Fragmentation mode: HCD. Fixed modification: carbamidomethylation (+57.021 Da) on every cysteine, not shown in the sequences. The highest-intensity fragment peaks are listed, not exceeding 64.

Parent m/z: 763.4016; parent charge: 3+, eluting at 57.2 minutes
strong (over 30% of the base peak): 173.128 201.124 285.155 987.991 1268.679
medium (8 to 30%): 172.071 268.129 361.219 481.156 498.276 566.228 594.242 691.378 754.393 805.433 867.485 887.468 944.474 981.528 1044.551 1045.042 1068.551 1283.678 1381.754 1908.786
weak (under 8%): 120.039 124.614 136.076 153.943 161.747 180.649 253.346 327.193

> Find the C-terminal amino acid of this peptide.
That is arginine (R).

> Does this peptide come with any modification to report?
Modifications to report: none.

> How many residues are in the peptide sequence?
The peptide is 20 residues long.

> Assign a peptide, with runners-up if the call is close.
SLLSDYDILSLSNIQQHSVR
Match probability: 99%

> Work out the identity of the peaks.
m/z 136.076: immonium Y
m/z 173.128: a2
m/z 201.124: b2
m/z 361.219: y3
m/z 481.156: internal-SDYD
m/z 498.276: y4
m/z 691.378: y12²⁺
m/z 754.393: y6
m/z 805.433: y14²⁺
m/z 867.485: y7
m/z 944.474: y16²⁺
m/z 981.528: y8
m/z 987.991: y17²⁺
m/z 1044.551: y18²⁺
m/z 1068.551: y9
m/z 1268.679: y11
m/z 1381.754: y12

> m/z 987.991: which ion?
At m/z 987.991: y17²⁺, corresponding to the last 17 residues (SDYDILSLSNIQQHSVR), charge 2+.

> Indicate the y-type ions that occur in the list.
y3, y4, y6, y7, y8, y9, y11, y12, y14, y16, y17 and y18.

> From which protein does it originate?
Disintegrin and metalloproteinase domain-containing protein 17 (ADAM17, P78536), residues 37 to 56.

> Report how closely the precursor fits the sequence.
Calc. m/z 763.4009, error +0.9 ppm.